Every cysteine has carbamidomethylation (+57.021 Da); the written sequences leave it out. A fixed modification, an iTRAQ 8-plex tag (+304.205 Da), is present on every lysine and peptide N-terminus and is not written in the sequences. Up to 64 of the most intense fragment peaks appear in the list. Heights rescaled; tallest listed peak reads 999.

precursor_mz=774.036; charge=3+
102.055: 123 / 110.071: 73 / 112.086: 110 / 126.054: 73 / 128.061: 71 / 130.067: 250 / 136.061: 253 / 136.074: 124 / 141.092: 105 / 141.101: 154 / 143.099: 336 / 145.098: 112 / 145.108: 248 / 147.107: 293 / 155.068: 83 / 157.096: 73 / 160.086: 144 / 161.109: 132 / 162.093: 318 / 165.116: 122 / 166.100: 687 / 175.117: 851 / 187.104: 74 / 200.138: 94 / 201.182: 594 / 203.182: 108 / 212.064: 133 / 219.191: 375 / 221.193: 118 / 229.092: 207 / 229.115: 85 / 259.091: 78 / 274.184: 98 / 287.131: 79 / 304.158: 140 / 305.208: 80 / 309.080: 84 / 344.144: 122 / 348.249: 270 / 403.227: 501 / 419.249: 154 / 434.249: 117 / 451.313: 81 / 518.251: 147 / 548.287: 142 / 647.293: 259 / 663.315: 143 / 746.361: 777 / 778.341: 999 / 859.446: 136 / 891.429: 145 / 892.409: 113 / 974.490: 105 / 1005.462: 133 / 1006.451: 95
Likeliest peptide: NEDDINNNNNIVEDVER, 99%
Mods: only the fixed ones
Monoisotopic mass: 2319.0882 Da
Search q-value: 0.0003
Protein: ATP-dependent RNA helicase vasa (vas, P09052)
Protein's organism: Drosophila melanogaster
Neutral mass: 2319.086 Da
Stretches of unproven order: none
Peak annotations:
m/z 778.34: b4
m/z 175.12: y1
m/z 746.36: y6
m/z 403.23: y3
m/z 647.29: y5
m/z 419.25: b1
m/z 518.25: y4
m/z 891.43: b5
m/z 663.32: b3
m/z 548.29: b2
m/z 304.16: y2
m/z 859.45: y7
m/z 1005.46: b6
m/z 102.06: Imm-E
m/z 344.14: internal DDI
m/z 112.09: Imm-R-NH3
m/z 305.21: whole tag
m/z 287.13: y2-NH3

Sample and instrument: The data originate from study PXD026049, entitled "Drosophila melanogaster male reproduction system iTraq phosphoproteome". The sample analysed here came from Drosophila melanogaster. Male reproductive systems (testis, accessory gland, ejaculatory duct and bulb) dissected; proteins extracted, digested, iTRAQ-labelled, phosphopeptides enriched with TiO2; LC-MS/MS on Q Exactive HF. Sample conditions: material: male reproductive system (testis, accessory gland, ejaculatory duct, ejaculatory bulb); extract: TiO2 phosphopeptide enrichment; mixed conditions: Wolbachia wMel-infected and uninfected males, 3 replicates each. Digestion enzyme: trypsin. Spectra were recorded on Q Exactive HF using HCD fragmentation.